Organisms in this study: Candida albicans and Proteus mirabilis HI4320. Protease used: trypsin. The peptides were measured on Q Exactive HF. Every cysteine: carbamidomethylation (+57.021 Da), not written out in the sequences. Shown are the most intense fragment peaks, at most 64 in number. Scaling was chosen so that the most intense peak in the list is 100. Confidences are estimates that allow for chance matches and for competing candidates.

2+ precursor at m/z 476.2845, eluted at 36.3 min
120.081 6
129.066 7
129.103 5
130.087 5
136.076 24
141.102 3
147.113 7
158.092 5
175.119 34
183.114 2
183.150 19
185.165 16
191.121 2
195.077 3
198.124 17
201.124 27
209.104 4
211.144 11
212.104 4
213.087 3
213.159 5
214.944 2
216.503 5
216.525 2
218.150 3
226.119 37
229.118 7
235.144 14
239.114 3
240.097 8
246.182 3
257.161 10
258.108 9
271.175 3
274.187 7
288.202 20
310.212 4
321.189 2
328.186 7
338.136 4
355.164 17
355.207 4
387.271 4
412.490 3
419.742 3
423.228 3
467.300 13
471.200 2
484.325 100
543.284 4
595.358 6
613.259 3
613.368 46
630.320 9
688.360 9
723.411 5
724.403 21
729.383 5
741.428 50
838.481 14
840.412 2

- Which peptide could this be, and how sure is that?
  LPQEPIVR
Assignment confidence: confident, 99%
Next best: none close

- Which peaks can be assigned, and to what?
  484.325 = y4, 741.428 = y6, 613.368 = y5, 226.119 = int(PQ), 175.119 = y1, 724.403 = y6-17, 183.150 = a2, 355.164 = int(PQE), 198.124 = int(PQ-28), 185.165 = int(IV-28), 838.481 = y7, 467.300 = y4-17, 211.144 = b2, 257.161 = y2-17, 258.108 = int(QE), 240.097 = int(QE-18), 274.187 = y2, 595.358 = y5-18, 723.411 = y6-18, 213.159 = int(IV), 158.092 = y1-17, 387.271 = y3, 310.212 = int(PIV), 419.742 = y7(2+), 321.189 = b3-18